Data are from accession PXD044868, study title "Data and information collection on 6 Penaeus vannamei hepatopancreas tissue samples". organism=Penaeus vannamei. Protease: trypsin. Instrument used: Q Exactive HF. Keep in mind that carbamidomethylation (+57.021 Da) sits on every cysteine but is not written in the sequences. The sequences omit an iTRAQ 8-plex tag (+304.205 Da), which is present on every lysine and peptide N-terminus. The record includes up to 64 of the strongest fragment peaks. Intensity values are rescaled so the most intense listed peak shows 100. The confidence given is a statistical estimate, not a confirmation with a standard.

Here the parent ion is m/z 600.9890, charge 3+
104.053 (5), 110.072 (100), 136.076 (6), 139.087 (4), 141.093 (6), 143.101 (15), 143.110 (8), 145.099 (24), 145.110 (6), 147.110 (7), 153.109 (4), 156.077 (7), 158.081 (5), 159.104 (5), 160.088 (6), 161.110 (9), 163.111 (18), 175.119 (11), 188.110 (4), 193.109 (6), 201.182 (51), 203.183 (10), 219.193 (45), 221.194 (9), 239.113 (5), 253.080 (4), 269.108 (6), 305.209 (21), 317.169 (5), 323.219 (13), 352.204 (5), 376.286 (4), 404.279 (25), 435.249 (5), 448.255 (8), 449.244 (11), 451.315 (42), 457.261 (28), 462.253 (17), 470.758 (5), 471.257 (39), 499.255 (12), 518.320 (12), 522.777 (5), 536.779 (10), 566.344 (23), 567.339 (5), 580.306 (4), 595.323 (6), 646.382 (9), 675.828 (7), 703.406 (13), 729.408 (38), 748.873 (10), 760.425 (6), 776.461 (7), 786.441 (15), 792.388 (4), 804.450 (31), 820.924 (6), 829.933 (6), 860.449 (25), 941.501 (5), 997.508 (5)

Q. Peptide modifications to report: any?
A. Nope.

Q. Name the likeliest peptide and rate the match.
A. VNQGTHMYDK (very strong)

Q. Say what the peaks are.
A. y(1)+ = 451.315, y(2)+ = 566.344, y(3)+ = 729.408, y(4)+ = 860.449, y(5)+ = 997.508, y(5)++ = 499.255, b(1)+ = 404.279, b(2)+ = 518.320, b(3)+ = 646.382, b(4)+ = 703.406, b(5)+ = 804.450, b(6)+ = 941.501, b(6)++ = 471.257, b(7)++ = 536.779, b(9)++ = 675.828, b(5)-H2O+ = 786.441, b(6)-H2O++ = 462.253, a(1)+ = 376.286, a(5)+ = 776.461, int. TH = 239.113, int. HM = 269.108, imm M = 104.053, imm H = 110.072, imm Y = 136.076